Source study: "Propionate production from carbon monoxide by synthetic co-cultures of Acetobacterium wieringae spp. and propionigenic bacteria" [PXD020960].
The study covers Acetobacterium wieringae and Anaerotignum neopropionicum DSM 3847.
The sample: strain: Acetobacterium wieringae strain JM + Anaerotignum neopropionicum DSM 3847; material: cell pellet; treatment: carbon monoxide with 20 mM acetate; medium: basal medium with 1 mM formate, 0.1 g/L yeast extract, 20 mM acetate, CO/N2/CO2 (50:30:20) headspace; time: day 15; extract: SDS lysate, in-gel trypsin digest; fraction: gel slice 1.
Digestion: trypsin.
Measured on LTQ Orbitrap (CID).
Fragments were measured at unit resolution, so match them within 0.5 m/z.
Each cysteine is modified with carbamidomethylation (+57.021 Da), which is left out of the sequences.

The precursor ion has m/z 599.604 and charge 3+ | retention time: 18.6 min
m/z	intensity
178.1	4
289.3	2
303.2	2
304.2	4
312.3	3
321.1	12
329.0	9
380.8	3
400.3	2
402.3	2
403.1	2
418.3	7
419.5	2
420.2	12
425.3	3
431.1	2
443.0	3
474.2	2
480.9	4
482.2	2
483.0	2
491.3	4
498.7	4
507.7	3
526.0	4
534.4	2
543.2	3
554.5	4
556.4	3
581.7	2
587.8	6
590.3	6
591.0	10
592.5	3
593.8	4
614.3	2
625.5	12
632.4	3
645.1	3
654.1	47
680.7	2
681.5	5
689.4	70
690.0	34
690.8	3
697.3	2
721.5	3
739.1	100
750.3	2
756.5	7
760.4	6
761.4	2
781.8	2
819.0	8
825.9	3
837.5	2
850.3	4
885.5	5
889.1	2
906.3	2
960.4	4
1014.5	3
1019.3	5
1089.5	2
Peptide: CCVAGCESIKVDEAAK
Confidence: near certain
Modified residues: only the fixed ones | Calculated monoisotopic mass: 1795.7903 Da | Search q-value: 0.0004 | Neutral mass: 1795.790 Da | Order not shown by the fragments: S8-I9, V11-D12, E13-A15
Identified fragments:
y14^2+: 739.1
y13^2+: 689.4
y12^2+: 654.1
b3: 420.2
y11^2+: 625.5
b2: 321.1
y15^2+: 819.0
y4: 418.3
y7: 760.4
b4: 491.3
y9^2+: 480.9
y6: 632.4
y7^2+: 380.8
b15^2+: 825.9
y4 iso1: 419.5
y6-18: 614.3
y7 iso1: 761.4
y10: 1089.5